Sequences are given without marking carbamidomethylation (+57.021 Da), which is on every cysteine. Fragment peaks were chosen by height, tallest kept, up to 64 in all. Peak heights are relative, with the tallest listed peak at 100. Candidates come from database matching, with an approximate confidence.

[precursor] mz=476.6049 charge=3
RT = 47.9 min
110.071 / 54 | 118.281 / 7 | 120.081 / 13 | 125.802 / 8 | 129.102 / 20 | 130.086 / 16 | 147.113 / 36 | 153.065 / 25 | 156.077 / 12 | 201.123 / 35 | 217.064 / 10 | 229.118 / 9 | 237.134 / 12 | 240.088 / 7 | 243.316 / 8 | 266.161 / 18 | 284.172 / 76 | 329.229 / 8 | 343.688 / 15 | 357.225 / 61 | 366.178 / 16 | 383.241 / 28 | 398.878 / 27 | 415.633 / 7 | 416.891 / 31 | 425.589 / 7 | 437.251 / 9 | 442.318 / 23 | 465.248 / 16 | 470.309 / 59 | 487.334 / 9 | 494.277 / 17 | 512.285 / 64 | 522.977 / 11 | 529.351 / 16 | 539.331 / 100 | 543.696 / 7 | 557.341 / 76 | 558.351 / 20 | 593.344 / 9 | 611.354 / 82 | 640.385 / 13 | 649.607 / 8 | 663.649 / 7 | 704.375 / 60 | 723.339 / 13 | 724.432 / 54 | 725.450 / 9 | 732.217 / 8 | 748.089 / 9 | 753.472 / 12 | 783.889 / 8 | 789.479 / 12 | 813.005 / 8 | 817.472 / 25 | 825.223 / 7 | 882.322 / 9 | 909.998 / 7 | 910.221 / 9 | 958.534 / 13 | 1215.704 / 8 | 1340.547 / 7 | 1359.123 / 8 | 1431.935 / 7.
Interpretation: RSLLSM[Oxidation]LVEVHK
How sure: very high, 99%
Formula: C62H110N18O18S; Monoisotopic mass: 1426.7966 Da; Mass error: -2.6 ppm; Matched intensity: 67%; Cleavages seen: 9 of 11; Protein: Carboxypeptidase D (CPD, O75976); Protein's organism: Homo sapiens; Precursor neutral mass: 1426.793 Da; Stretches of unproven order: R1-L3
Peak assignments: 110.071 = imm. H; 129.102 = y(1)-H2O; 130.086 = y(1)-NH3; 147.113 = y(1); 201.123 = internal SL; 229.118 = internal VE; 237.134 = internal VH; 266.161 = y(2)-H2O; 284.172 = y(2); 329.229 = a(3); 343.688 = b(6)-H2O 2+; 357.225 = b(3); 366.178 = internal EVH; 383.241 = y(3); 465.248 = internal VEVH; 470.309 = b(4); 494.277 = y(4)-H2O; 512.285 = y(4); 539.331 = b(5)-H2O; 557.341 = b(5); 593.344 = y(5)-H2O; 611.354 = y(5); 704.375 = b(6); 724.432 = y(6)

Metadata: The biological material was derived from Homo sapiens. Proteolytic enzyme: trypsin. The technique used to fragment the peptides was HCD.